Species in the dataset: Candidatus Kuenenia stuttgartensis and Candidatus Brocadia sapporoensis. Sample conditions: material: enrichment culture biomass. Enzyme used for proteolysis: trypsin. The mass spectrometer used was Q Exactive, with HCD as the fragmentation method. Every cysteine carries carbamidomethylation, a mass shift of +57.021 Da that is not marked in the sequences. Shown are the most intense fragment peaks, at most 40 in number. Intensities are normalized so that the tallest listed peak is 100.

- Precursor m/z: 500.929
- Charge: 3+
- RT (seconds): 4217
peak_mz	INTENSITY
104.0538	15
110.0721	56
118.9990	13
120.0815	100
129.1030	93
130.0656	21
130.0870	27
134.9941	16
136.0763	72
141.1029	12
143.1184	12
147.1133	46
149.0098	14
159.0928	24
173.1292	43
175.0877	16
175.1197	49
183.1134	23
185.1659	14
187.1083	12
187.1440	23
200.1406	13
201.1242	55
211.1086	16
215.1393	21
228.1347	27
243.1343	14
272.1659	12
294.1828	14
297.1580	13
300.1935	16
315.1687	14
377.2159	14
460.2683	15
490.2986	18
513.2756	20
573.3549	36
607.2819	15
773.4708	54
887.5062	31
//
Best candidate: TVAFGGTYDVITTR
Estimated confidence: fairly confident, 90%
Molecular formula: C67H105N17O22
Share of listed intensity explained: 36%
Bonds covered: 6 of 13
Protein: Putative undeca heme containing cytochrome c protein (torC, Q1Q0V4)
Taxon: Kuenenia stuttgartiensis
Order not fixed by the main ion series: T1-V2, F4-G5, G6-V10
Interpreted peaks:
* 120.0815 = immonium F
* 136.0763 = immonium Y
* 173.1292 = a2
* 175.1197 = y1
* 183.1134 = b2-H2O
* 201.1242 = b2
* 272.1659 = b3
* 377.2159 = y3
* 490.2986 = y4
* 513.2756 = y9²⁺